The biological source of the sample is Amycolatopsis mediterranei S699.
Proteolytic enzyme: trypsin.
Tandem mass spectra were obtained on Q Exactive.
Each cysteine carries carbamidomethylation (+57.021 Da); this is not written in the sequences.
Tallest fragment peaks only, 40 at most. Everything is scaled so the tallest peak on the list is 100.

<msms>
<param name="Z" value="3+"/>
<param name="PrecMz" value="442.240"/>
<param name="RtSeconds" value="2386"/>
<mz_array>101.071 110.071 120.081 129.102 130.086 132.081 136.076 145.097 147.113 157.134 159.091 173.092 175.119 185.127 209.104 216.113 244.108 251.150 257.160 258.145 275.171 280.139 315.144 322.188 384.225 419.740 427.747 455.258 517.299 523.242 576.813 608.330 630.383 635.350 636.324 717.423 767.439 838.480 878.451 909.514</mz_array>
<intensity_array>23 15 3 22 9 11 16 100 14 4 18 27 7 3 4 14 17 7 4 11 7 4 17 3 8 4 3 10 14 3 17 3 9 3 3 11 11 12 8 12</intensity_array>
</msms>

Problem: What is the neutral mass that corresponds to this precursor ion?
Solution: 1323.698 Da; that is (m/z − 1.00728) times 3.

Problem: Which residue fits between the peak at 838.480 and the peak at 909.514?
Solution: A gap of 71.034 fits alanine (A), residue mass 71.037.

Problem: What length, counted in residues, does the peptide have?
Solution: It has 12 residues.

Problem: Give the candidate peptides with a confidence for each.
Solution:
1. TAGWAAHILEQK (prob. 0.99)

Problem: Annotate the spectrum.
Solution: 145.10 [a2], 173.09 [b2], 101.07 [immonium Q], 129.10 [y1-H2O], 159.09 [immonium W], 315.14 [int. AGW], 244.11 [int. GW], 576.81 [y10++], 110.07 [immonium H], 147.11 [y1], 216.11 [int. GW-CO], 517.30 [y4], 909.51 [y8], 838.48 [y7], 767.44 [y6], 258.15 [y2-NH3], 455.26 [y8++], 630.38 [y5], 130.09 [y1-NH3], 384.23 [y6++], 275.17 [y2], 251.15 [int. HI], 280.14 [int. AAH], 209.10 [int. AH], 419.74 [y7++], 257.16 [y2-H2O], 322.19 [int. AHI]

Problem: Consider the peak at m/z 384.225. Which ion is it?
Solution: The signal at m/z 384.225 is annotated y6++: the last 6 residues (HILEQK), charge 2+.

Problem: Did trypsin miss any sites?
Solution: Missed cleavages: none.

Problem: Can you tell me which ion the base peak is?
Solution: The signal at m/z 145.097 corresponds to a2, namely the first 2 residues (TA), charge 1+, minus CO.